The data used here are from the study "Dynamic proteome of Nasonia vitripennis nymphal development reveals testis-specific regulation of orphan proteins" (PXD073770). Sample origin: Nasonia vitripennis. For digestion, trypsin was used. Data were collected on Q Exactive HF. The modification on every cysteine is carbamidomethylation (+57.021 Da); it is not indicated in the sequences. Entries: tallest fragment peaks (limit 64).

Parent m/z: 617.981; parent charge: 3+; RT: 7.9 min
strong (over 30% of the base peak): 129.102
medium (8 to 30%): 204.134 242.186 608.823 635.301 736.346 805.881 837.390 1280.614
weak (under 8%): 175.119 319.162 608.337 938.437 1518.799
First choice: LKSDKPSSATTTSTQDGK
Match probability: 0.90
PTMs: none
Chemical formula: C75H130N22O32
Explained intensity: 90%
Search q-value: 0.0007
Identified fragments: 129.102 [y1-18], 204.134 [y2], 242.186 [b2], 319.162 [y3], 635.301 [y6], 736.346 [y7], 805.881 [y16^2+], 837.390 [y8], 938.437 [y9], 1280.614 [y13]